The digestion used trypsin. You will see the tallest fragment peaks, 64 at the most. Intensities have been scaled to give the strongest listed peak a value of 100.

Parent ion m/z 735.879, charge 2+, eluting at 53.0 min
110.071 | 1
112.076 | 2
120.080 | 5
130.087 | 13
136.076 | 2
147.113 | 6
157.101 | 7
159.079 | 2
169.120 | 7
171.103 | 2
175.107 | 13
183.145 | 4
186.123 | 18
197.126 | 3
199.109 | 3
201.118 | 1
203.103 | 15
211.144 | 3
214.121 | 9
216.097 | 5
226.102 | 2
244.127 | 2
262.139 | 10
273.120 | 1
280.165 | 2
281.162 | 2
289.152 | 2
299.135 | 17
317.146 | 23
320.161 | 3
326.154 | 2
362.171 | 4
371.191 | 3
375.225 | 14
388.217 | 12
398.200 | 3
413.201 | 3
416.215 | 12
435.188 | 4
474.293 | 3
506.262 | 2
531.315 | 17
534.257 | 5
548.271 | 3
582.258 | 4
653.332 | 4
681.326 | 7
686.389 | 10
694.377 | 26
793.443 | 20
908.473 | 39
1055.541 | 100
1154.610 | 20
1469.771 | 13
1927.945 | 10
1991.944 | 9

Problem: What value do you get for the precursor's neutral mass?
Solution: M = (m/z − 1.00728) × 2 = 1469.743 Da.

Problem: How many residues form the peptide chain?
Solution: Residue count: 13.

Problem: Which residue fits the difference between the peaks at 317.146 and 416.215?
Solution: That is a gap of 99.069, so it matches valine (V) (residue mass 99.068).

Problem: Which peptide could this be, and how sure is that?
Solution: TTNVFDVYGVIDK - 99%

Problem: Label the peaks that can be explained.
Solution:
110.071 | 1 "unknown"
112.076 | 2 "unknown"
120.080 | 5 "imm F"
130.087 | 13 "y1-NH3"
136.076 | 2 "imm Y"
147.113 | 6 "y1"
157.101 | 7 "unknown"
159.079 | 2 "unknown"
169.120 | 7 "unknown"
171.103 | 2 "unknown"
175.107 | 13 "a2"
183.145 | 4 "unknown"
186.123 | 18 "int NV-CO"
197.126 | 3 "unknown"
199.109 | 3 "unknown"
201.118 | 1 "unknown"
203.103 | 15 "b2"
211.144 | 3 "unknown"
214.121 | 9 "int NV"
216.097 | 5 "int TN"
226.102 | 2 "unknown"
244.127 | 2 "y2-H2O"
262.139 | 10 "y2"
273.120 | 1 "unknown"
280.165 | 2 "unknown"
281.162 | 2 "unknown"
289.152 | 2 "a3"
299.135 | 17 "b3-H2O"
317.146 | 23 "b3"
320.161 | 3 "int VYG"
326.154 | 2 "unknown"
362.171 | 4 "int VFD"
371.191 | 3 "unknown"
375.225 | 14 "y3"
388.217 | 12 "y7-H2O 2+"
398.200 | 3 "b4-H2O"
413.201 | 3 "unknown"
416.215 | 12 "b4"
435.188 | 4 "int DVYG"
474.293 | 3 "y4"
506.262 | 2 "unknown"
531.315 | 17 "y5"
534.257 | 5 "unknown"
548.271 | 3 "unknown"
582.258 | 4 "unknown"
653.332 | 4 "unknown"
681.326 | 7 "unknown"
686.389 | 10 "unknown"
694.377 | 26 "y6"
793.443 | 20 "y7"
908.473 | 39 "y8"
1055.541 | 100 "y9"
1154.610 | 20 "y10"
1469.771 | 13 "unknown"
1927.945 | 10 "unknown"
1991.944 | 9 "unknown"

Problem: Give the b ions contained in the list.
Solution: b2, b3 and b4.

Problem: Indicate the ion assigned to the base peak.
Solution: m/z 1055.541 is y9: the last 9 residues (FDVYGVIDK), charge 1+.

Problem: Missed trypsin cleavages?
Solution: Zero.

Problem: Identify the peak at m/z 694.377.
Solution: m/z 694.377 is identified as y6, representing the last 6 residues (YGVIDK), charge 1+.